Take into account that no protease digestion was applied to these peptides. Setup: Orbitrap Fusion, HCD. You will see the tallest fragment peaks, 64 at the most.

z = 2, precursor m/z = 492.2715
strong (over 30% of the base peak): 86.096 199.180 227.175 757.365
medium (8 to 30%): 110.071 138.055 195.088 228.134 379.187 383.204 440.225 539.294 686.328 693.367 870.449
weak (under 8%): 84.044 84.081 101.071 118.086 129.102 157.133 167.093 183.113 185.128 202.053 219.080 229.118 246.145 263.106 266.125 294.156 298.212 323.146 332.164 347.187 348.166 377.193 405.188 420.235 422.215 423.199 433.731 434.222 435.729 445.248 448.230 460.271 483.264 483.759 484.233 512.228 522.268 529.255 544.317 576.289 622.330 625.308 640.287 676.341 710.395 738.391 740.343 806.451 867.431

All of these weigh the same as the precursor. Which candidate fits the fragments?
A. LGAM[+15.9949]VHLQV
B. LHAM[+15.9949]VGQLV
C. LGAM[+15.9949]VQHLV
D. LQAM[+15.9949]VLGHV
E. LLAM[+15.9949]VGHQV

(E)

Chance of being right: 99%
Explained peaks: {"imm. L/I": 86.096, "y7": 757.365, "a2": 199.180, "b2": 227.175, "y4": 440.225, "y5": 539.294, "imm. H": 110.071, "y7-CH4SO": 693.367, "y7^2": 379.187, "y6": 686.328, "y3": 383.204, "y8": 870.449, "y2-H2O": 228.134, "GH internal": 195.088, "y2-NH3": 229.118, "b3": 298.212, "b7": 738.391, "GH-CO internal": 167.093, "HQ internal": 266.125, "VGH internal": 294.156, "GHQ internal": 323.146, "b5": 544.317, "AM[+15.9949] internal": 219.080, "b8^2": 433.731, "y4-H2O": 422.215, "y2": 246.145, "y8^2": 435.729, "parent-NH3^2": 483.759, "parent-CH4SO^2": 460.271, "b4": 445.248, "imm. Q": 101.071, "y1": 118.086, "imm. Q-NH3": 84.044, "y6-CH4SO": 622.330, "LA-CO internal": 157.133, "y7-CH4SO^2": 347.187, "LA internal": 185.128, "y7-NH3": 740.343, "y4-NH3": 423.199, "y8-CH4SO": 806.451, "parent-H2O^2": 483.264, "LAM[+15.9949] internal": 332.164, "y5-NH3": 522.268}